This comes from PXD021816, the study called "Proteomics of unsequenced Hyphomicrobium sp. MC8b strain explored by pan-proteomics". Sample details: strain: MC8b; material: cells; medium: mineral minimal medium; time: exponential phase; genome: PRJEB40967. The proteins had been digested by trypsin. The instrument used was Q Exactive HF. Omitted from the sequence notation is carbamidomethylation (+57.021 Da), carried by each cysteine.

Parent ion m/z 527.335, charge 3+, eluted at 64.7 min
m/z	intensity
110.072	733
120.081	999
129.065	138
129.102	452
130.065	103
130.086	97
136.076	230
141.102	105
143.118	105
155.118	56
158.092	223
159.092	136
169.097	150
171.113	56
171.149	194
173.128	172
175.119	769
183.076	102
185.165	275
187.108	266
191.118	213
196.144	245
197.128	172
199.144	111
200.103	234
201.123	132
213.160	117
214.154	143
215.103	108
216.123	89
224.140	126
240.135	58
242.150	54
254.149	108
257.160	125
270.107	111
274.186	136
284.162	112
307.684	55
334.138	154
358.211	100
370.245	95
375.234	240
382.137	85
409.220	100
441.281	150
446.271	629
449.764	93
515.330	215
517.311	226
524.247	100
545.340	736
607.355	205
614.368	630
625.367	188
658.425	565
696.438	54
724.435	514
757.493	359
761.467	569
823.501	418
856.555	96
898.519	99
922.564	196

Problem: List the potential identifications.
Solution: KAGIAPSVVVIVATVR
Reliability: 0.99

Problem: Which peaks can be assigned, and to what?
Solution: {"b3-H2O^2": 120.081, "y1": 175.119, "y5": 545.340, "y4": 446.271, "y6": 658.425, "b8": 724.435, "b9": 823.501, "y7": 757.493, "internal VI-CO": 185.165, "internal SV": 187.108, "y3": 375.234, "y1-NH3": 158.092, "b7-H2O": 607.355, "b10": 922.564, "internal VV-CO": 171.149, "b7": 625.367, "internal TV-CO": 173.128, "internal AP": 169.097, "b5": 441.281, "internal AG": 129.065, "y2": 274.186, "internal TV": 201.123, "b3": 257.160, "internal VI": 213.160, "internal PSV": 284.162, "internal VV": 199.144, "internal AP-CO": 141.102, "internal GI-CO": 143.118, "y3-NH3": 358.211, "y8": 856.555, "b4": 370.245, "b3-NH3": 240.135, "internal GI": 171.113, "internal AGI": 242.150, "a8": 696.438}

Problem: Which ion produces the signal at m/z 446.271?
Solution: Assignment for m/z 446.271: y4, i.e. the last 4 residues (ATVR), charge 1+.